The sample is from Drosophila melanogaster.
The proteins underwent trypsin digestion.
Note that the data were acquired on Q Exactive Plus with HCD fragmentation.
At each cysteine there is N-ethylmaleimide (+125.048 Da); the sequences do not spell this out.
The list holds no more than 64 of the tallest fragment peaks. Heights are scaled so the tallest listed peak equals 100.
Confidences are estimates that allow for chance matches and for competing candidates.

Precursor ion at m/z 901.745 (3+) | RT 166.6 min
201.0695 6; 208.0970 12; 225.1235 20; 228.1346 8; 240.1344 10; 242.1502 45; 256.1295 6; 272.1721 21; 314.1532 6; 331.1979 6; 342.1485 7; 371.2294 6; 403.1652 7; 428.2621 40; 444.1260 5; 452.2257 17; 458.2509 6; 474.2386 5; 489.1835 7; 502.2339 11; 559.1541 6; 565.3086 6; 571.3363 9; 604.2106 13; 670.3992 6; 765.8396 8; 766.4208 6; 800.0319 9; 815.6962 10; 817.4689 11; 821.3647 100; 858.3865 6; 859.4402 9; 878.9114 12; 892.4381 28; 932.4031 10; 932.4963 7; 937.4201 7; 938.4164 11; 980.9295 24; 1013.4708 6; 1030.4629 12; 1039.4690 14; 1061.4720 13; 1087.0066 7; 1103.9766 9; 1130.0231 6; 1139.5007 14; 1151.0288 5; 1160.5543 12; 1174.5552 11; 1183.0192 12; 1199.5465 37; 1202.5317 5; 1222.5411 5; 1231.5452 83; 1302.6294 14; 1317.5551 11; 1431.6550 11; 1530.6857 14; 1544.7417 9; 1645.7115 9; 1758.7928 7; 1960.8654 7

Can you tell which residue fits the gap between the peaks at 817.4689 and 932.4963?
The match is aspartate (D): gap 115.0274, residue mass 115.0269.

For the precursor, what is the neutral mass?
It is 2702.213 Da, since (m/z − 1.00728) × 3 gives that value.

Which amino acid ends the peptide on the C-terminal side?
Arginine, R.

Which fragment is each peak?
y4 at 428.2621, y6 +NK at 670.3992, y7 +F at 817.4689, y8 +D at 932.4963, y9 +C at 1160.5543, y11 +AA at 1302.6294, y12 +C at 1530.6857, y12(2+) at 765.8396, y13 +D at 1645.7115, y14 +L at 1758.7928, y15(2+) +D at 937.4201, y16 +S at 1960.8654, y16(2+) at 980.9295, y17(2+) +V at 1030.4629, y18(2+) +M[+15.9949] at 1103.9766, y19(2+) +A at 1139.5007, y20(2+) +S at 1183.0192, y21(2+) +P at 1231.5452, y21(3+) at 821.3647, b2 +LQ at 242.1502, y21-CH4SO(2+) at 1199.5465, y21-H2O(2+) at 1222.5411, b2-NH3 at 225.1235, internal PSA at 256.1295, internal PSAM[+15.9949] at 403.1652, internal PSAM[+15.9949]V at 502.2339

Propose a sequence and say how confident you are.
LQPSAM[+15.9949]VSDLDCAACDFNKPGVR, 0.99